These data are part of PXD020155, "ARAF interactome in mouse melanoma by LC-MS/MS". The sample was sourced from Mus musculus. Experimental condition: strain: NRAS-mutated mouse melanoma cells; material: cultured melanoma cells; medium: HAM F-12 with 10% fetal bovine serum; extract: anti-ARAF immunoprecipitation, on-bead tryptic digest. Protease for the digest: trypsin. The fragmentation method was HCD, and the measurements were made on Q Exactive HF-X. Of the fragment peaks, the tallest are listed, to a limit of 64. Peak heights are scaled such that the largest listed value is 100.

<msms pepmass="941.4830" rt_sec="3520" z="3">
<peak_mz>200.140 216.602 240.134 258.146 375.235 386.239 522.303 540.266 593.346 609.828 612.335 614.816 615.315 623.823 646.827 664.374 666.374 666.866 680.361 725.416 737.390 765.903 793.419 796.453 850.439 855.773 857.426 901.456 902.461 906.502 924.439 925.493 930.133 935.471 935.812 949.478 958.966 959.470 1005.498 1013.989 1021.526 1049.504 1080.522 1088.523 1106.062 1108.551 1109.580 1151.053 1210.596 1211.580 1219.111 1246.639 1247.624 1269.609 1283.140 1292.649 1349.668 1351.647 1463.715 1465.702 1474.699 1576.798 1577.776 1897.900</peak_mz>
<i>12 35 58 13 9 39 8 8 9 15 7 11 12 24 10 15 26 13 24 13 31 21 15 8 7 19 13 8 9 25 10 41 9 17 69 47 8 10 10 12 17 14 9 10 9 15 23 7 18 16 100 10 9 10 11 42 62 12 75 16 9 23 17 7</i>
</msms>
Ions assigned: 240.134 -> b2-H2O, 258.146 -> b2, 375.235 -> y3, 386.239 -> b3, 522.303 -> y4, 540.266 -> internal PELAE, 593.346 -> y5, 612.335 -> b5, 614.816 -> b11-H2O++, 615.315 -> b11-NH3++, 623.823 -> b11++, 646.827 -> y12++, 664.374 -> y6, 680.361 -> b12++, 725.416 -> b6, 737.390 -> b13++, 765.903 -> b14++, 793.419 -> y7, 796.453 -> b7, 855.773 -> y24+++, 857.426 -> y16++, 901.456 -> b17++, 906.502 -> y8, 925.493 -> b8, 935.471 -> parent-H2O+++, 935.812 -> parent-NH3+++, 949.478 -> y18++, 958.966 -> b18++, 959.470 -> b18++ isotope, 1005.498 -> y19-NH3++, 1013.989 -> y19++, 1021.526 -> y9, 1049.504 -> y20++, 1106.062 -> y21++, 1108.551 -> y10, 1109.580 -> b10, 1151.053 -> b22++, 1210.596 -> y23-NH3++, 1219.111 -> y23++, 1246.639 -> b11, 1283.140 -> y24++, 1292.649 -> y12, 1349.668 -> y13, 1463.715 -> y14, 1576.798 -> y15
Top candidate: KEKPELAEPSHLNGPSSDLEAAFLSR
Confidence: 0.99
Elemental formula: C123H196N34O42 | Calculated monoisotopic mass: 2821.4246 Da | Explained intensity: 80% | Backbone bonds with an ion: 19 of 25 | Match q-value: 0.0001 | Protein match: Serine/threonine-protein kinase WNK1 (Wnk1, P83741) | Protein's organism: Mus musculus | Neutral mass: 2821.427 Da | Order not shown by the fragments: K1-E2, P4-E5, P9-S10, P15-S16, L24-R26